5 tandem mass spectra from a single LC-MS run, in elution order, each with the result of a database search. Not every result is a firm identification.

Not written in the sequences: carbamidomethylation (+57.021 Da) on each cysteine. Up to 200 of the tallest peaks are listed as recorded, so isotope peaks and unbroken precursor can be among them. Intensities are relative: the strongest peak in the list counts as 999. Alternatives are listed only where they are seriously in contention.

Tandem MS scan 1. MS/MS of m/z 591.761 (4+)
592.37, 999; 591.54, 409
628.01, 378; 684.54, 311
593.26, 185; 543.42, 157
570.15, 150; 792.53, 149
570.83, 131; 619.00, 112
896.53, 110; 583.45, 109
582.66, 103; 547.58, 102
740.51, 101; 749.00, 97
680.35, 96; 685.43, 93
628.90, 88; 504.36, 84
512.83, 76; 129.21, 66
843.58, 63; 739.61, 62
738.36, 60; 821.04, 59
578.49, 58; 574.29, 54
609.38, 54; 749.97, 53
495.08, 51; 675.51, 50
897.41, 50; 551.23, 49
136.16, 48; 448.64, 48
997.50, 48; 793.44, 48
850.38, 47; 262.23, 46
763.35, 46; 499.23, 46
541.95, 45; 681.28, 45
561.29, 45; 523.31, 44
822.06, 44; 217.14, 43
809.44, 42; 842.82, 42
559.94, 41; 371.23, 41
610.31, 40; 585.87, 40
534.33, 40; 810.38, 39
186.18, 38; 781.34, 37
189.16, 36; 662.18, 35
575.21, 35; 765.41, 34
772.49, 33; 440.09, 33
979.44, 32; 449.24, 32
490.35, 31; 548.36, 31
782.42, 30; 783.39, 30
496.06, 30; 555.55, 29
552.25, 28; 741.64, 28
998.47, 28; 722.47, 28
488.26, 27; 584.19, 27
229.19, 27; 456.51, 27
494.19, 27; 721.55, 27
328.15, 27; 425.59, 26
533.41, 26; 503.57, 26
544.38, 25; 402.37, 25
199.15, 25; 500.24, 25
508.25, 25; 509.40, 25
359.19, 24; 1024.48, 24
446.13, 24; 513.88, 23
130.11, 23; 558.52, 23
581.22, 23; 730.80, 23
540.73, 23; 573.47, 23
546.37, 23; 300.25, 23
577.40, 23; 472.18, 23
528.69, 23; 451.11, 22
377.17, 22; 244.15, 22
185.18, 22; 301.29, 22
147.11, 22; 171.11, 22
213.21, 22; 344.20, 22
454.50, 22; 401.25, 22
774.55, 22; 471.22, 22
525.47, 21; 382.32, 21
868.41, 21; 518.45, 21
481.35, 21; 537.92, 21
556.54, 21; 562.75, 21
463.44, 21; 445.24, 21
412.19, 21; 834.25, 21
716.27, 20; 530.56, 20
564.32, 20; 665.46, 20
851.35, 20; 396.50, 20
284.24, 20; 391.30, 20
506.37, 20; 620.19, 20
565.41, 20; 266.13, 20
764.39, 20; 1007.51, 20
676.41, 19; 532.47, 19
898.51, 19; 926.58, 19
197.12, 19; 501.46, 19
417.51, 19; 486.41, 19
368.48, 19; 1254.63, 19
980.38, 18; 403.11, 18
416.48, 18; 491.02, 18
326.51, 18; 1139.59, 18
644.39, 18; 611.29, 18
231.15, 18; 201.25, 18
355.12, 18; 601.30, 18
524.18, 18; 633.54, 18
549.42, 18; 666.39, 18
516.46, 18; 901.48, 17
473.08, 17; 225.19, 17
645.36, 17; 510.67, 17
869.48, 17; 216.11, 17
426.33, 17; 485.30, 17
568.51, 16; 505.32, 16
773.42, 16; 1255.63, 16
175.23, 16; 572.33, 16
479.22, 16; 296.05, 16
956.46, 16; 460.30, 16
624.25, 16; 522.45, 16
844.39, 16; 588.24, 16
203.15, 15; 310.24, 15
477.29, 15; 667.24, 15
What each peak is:
147.11 y1
371.23 y3
508.25 y4
609.38 y5
738.36 y6
809.44 y7
896.53 y8
1024.48 y9
512.83 y9++
1139.59 y10
570.15 y10++
1254.63 y11
628.01 y11++
684.54 y12++
749.00 y13++
792.53 y14++
842.82 y15++
186.18 b2
551.23 b5
680.35 b6
781.34 b7
868.41 b8
499.23 b9++
129.21 y1-H2O
534.33 b5-NH3
763.35 b7-H2O
850.38 b8-H2O
979.44 b9-H2O
136.16 Y immonium
681.28 b6 M+1
764.39 b7-H2O M+1
897.41 y8 M+1
980.38 b9-H2O M+1
1255.63 y11 M+1
Peptide: GKDSYETSQ[Deamidated]LDDQSAETHSHK
Chance of being right: 98%
Molecular formula: C96H146N28O42; Share of listed intensity explained: 26%; Source protein: Osteopontin (SPP1, P10451)

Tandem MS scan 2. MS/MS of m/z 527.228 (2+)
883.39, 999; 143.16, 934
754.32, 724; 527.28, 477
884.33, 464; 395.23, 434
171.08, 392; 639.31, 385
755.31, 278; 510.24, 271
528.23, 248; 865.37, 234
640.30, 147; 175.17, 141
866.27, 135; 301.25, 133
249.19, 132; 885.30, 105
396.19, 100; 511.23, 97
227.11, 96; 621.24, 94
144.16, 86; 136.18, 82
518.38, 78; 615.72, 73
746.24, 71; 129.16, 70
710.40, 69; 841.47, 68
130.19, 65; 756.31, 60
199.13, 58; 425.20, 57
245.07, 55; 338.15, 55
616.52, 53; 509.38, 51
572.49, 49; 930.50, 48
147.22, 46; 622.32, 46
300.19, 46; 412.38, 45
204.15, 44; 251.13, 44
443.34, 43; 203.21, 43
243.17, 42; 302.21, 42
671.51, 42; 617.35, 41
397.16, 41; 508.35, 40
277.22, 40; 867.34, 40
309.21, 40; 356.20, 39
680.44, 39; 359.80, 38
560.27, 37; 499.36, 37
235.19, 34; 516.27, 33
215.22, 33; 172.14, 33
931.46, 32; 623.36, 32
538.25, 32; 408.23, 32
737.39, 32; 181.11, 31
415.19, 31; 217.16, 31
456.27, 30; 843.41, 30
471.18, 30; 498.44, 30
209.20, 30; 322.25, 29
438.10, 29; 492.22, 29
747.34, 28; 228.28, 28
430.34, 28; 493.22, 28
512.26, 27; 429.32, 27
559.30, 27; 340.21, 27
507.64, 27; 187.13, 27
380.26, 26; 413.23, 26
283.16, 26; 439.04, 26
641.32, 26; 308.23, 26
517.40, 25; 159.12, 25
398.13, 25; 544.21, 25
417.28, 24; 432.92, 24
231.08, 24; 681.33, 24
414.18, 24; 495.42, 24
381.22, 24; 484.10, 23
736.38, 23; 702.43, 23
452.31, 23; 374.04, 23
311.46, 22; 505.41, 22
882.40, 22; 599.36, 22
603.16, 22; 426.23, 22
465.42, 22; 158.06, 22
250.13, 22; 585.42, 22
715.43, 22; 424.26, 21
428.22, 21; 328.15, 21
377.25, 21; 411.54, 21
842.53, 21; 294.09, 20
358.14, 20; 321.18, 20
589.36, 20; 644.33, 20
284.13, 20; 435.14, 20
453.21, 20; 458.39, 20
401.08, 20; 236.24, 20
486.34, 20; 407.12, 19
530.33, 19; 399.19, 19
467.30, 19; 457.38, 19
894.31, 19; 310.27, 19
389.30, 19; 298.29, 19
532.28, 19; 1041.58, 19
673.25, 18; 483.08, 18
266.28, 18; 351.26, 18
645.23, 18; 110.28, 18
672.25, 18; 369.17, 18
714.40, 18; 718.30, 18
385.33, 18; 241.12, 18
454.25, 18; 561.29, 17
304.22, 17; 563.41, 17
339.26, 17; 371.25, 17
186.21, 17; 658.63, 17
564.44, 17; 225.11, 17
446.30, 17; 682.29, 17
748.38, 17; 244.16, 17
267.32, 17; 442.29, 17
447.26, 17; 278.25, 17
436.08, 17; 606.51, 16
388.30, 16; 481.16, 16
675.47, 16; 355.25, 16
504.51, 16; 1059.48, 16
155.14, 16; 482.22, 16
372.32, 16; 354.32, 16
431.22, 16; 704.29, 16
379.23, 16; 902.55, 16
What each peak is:
175.17 y1
338.15 y2
395.23 y3
510.24 y4
639.31 y5
754.32 y6
883.39 y7
171.08 b2
300.19 b3
415.19 b4
544.21 b5
321.18 y2-NH3
377.25 y3-H2O
492.22 y4-H2O
621.24 y5-H2O
865.37 y7-H2O
283.16 b3-NH3
143.16 a2
136.18 Y immonium
396.19 y3 M+1
511.23 y4 M+1
640.30 y5 M+1
755.31 y6 M+1
866.27 y7-H2O M+1
884.33 y7 M+1
Peptide: GLQ[Deamidated]DEDGYR
Chance of being right: 90%
Molecular formula: C43H64N12O19; Share of listed intensity explained: 51%

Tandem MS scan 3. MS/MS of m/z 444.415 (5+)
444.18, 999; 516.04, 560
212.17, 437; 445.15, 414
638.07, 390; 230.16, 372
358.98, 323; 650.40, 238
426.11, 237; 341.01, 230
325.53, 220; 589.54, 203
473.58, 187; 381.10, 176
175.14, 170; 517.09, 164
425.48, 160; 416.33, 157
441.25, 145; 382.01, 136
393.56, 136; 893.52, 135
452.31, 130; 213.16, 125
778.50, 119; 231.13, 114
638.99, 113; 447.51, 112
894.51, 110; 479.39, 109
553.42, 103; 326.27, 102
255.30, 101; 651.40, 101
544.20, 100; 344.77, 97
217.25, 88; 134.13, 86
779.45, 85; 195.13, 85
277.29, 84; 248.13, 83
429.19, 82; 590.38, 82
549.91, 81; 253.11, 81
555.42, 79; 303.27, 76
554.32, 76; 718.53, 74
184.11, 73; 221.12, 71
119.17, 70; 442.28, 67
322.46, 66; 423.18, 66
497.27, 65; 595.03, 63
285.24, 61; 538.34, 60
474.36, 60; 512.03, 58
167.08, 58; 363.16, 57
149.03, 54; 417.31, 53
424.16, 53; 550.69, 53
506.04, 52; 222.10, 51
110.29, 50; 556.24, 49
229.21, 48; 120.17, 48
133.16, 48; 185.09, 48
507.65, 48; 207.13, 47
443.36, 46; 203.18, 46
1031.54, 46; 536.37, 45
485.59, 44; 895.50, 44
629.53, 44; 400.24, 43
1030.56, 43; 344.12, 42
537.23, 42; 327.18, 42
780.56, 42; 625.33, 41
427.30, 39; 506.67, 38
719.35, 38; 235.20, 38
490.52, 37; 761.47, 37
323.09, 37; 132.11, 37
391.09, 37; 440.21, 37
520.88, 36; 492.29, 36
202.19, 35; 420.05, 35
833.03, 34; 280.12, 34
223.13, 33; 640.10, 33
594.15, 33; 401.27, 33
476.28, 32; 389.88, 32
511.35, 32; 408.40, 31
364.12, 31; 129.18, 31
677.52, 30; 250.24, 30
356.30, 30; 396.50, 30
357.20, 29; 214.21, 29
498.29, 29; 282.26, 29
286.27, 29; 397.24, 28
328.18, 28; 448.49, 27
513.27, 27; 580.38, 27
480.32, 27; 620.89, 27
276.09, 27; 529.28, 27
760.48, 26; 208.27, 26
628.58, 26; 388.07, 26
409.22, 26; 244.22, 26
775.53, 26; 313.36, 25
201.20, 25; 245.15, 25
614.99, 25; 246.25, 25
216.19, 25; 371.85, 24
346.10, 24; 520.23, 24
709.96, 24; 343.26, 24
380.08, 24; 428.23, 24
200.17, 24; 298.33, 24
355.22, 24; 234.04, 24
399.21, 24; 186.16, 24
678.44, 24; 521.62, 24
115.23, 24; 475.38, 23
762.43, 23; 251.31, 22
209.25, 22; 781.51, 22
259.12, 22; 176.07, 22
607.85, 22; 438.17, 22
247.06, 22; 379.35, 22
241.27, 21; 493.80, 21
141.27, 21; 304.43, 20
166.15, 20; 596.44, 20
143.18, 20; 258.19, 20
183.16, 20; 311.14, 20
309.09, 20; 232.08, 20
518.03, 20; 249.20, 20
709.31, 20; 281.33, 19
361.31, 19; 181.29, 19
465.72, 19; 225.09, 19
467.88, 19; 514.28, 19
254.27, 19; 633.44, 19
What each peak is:
175.14 y1
303.27 y2
416.33 y3
553.42 y4
650.40 y5
779.45 y6
894.51 y7
1031.54 y8
589.54 y9++
638.07 y10++
426.11 y10+++
718.53 y11++
230.16 b2
441.25 b4
285.24 y2-H2O
212.17 b2-H2O
423.18 b4-H2O
202.19 a2
417.31 y3 M+1
651.40 y5 M+1
780.56 y6 M+1
895.50 y7 M+1
Peptide: TQPNLDNCPFHDQ[Deamidated]PHLKR
Chance of being right: 70%
Close rivals: TQPNLDN[Deamidated]CPFHDQPHLKR - 15%
Localization is not certain.
Source protein: Cystatin-C (CST3, P01034)

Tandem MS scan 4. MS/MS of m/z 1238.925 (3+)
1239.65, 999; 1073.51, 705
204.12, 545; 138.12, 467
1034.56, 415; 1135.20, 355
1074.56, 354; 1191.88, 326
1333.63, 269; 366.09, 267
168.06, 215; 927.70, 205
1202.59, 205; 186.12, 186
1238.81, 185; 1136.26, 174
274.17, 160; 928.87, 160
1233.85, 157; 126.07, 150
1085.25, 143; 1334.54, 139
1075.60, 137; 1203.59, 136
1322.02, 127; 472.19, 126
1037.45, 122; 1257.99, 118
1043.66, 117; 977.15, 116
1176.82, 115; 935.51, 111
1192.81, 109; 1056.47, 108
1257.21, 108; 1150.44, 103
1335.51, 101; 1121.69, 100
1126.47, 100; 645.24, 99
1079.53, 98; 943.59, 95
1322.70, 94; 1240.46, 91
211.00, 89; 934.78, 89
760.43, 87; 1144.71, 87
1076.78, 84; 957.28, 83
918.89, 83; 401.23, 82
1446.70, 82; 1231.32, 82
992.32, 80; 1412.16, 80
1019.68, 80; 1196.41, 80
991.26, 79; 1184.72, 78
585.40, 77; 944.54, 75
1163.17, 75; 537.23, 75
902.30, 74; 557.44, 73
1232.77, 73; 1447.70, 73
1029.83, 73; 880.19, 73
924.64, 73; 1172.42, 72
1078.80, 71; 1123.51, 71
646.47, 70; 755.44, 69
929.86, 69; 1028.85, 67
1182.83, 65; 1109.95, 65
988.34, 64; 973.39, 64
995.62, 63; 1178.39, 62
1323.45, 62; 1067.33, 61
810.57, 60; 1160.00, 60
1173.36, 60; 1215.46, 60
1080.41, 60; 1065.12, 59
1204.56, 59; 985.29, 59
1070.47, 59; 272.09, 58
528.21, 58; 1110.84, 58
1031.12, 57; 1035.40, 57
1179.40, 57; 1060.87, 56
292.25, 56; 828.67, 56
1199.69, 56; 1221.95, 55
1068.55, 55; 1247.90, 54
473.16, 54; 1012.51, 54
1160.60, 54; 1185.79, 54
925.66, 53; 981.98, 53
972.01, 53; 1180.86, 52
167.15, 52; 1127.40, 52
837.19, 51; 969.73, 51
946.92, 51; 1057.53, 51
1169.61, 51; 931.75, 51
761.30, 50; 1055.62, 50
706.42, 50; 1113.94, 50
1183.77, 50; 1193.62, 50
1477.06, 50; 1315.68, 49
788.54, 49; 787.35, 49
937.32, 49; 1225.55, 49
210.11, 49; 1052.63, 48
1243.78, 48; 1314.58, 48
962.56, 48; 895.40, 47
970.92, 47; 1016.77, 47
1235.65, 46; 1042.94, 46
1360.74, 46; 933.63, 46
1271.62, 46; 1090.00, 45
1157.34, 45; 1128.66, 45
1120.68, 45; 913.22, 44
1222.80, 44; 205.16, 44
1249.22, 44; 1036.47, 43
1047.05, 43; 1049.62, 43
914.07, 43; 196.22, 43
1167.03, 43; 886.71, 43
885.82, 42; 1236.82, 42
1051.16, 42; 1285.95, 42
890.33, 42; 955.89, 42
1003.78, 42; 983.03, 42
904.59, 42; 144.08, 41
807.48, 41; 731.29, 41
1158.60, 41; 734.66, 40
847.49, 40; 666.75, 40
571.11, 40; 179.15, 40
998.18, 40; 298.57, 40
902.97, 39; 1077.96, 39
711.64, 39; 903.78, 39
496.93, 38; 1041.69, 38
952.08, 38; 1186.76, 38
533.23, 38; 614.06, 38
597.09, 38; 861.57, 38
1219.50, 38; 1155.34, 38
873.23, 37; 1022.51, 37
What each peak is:
645.24 y6
760.43 y7
1073.51 y10
1202.59 y11
1333.63 y12
1446.70 y13
401.23 b4
472.19 b5
585.40 b6
787.35 b8
1052.63 b10
1078.80 b20++
1135.20 b21++
1191.88 b22++
1257.21 b23++
1322.02 b24++
1056.47 y10-NH3
473.16 b5 M+1
761.30 y7 M+1
1057.53 y10-NH3 M+1
1074.56 y10 M+1
1203.59 y11 M+1
1334.54 y12 M+1
1447.70 y13 M+1
Peptide: TGLEAISN[Deamidated]HKETEEKTVSEALLMEPTDDGNTTPR
Chance of being right: 85%
Molecular formula: C154H252N42O62S; Share of listed intensity explained: 21%; Source protein: SPARC-like protein 1 (SPARCL1, Q14515)

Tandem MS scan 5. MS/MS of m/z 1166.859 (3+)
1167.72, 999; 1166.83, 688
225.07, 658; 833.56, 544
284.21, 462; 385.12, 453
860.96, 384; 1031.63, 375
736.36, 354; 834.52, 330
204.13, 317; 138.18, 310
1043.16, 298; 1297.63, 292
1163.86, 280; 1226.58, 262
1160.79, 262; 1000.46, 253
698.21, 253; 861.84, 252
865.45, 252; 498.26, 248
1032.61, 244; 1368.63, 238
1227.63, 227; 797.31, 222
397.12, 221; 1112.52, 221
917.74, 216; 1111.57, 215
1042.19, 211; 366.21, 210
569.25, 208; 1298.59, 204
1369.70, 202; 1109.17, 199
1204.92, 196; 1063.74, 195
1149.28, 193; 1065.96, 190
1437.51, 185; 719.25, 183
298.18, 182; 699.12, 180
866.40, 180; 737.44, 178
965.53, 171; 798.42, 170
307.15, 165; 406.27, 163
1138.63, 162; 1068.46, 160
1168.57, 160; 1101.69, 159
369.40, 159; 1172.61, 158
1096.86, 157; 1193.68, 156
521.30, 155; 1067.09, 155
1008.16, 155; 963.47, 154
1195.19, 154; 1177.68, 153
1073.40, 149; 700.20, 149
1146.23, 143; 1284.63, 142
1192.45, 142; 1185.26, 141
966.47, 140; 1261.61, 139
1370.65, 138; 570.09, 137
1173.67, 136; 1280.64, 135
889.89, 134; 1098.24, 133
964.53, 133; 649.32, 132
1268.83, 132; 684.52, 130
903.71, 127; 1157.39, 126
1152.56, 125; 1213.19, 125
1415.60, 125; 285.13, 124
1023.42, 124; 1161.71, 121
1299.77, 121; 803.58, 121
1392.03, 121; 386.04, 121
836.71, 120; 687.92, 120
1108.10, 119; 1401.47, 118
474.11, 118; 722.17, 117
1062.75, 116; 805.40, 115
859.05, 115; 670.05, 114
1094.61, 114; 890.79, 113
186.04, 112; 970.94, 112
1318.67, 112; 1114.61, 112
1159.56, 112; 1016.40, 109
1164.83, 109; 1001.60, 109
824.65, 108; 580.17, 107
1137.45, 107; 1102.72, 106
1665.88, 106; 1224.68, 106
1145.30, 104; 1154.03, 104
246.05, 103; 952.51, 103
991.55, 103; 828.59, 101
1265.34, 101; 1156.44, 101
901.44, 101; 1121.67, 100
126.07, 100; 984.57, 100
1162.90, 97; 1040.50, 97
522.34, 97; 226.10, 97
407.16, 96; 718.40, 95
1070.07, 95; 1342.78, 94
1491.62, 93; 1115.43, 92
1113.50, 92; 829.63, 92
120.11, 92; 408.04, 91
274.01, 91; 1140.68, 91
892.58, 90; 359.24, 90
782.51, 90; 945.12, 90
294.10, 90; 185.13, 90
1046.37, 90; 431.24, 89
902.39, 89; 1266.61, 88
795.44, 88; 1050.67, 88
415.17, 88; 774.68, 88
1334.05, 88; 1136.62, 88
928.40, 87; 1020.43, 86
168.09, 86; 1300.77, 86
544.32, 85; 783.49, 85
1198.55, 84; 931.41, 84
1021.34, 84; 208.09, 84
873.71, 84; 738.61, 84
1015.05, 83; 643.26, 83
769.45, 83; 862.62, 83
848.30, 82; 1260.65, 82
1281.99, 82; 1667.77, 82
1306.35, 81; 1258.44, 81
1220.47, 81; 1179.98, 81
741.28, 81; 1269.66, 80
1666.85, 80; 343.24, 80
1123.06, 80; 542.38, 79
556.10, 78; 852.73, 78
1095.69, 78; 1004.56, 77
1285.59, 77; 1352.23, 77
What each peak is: none made
Peptide: unidentified

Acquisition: The biological source of the sample is Homo sapiens. Digestion protease: trypsin. The fragmentation method was HCD, and the measurements were made on Orbitrap Fusion Lumos. Fragment m/z values are accurate only to about 0.5.